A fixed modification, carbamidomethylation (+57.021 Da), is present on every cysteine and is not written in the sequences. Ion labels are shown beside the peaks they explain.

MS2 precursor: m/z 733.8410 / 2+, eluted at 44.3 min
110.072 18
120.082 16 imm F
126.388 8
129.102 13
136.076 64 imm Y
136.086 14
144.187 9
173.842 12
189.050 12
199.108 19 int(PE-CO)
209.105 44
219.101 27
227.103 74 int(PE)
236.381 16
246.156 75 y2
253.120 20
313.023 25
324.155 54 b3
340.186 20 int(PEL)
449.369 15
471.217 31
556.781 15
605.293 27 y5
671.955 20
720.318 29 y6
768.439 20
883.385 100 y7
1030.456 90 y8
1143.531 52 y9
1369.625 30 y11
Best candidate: PPELFYDETEAR, probability 0.99
Modifications: none
Formula: C66H95N15O23
Monoisotopic mass: 1465.6725 Da
Matched intensity: 67%
Backbone bonds with an ion: 7 of 11
Precursor neutral mass: 1465.667 Da
Residues whose order the peaks leave open: P2-E3, E8-E10, A11-R12

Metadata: The analysed material came from Homo sapiens. Ion dissociation was performed by HCD.